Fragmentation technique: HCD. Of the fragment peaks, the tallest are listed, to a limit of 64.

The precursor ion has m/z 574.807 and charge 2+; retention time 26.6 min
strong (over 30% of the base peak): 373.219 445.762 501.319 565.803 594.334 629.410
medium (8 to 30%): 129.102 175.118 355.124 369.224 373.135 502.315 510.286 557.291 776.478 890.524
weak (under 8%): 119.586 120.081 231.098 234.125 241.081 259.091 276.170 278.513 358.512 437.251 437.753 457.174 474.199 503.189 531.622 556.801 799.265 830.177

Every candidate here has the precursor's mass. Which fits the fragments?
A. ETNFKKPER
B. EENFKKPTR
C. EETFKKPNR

Answer: B

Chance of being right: 0.99
Peak identities: Imm-F 120.081 | y1+ 175.118 | a2+ 231.098 | b2-H2O+ 241.081 | b2+ 259.091 | y2+ 276.170 | b3-H2O+ 355.124 | b3+ 373.135 | y3+ 373.219 | y7-NH3++ 437.251 | y7++ 445.762 | y4+ 501.319 | y8++ 510.286 | precursor-H2O++ 565.803 | y5+ 629.410 | y6+ 776.478 | y7+ 890.524